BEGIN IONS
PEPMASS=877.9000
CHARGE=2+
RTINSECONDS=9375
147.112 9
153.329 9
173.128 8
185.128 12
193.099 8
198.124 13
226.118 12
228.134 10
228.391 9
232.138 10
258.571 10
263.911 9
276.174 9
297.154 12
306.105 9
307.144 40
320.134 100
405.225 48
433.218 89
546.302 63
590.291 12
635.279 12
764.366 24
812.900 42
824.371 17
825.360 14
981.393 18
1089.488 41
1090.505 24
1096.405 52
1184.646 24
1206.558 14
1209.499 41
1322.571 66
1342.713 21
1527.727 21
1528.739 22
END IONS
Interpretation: (pyro)-QAHILLDC(cam)GEDNVC(cam)K
Probability: 99%
Modifications: cyclisation to pyroglutamate on the N-terminus, carbamidomethylation on C8 and carbamidomethylation on C14 | Chemical formula: C72H115N21O26S2 | Theoretical neutral mass: 1753.7764 Da | Precursor mass error: +5.2 ppm | Bonds covered: 7 of 14 | Species: Homo sapiens
Fragment annotation: 147.112 (y1) | 307.144 (y2) | 320.134 (b3) | 405.225 (a4) | 433.218 (b4) | 546.302 (b5) | 635.279 (y5) | 1096.405 (y9) | 1209.499 (y10) | 1322.571 (y11)

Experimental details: The sample comes from Homo sapiens. Sample conditions: strain: U2OS; material: whole cell lysate; method: SILAC (light vs heavy arginine), Q Exactive Top10 DDA. Proteolysis was carried out with trypsin. Fragmentation: HCD.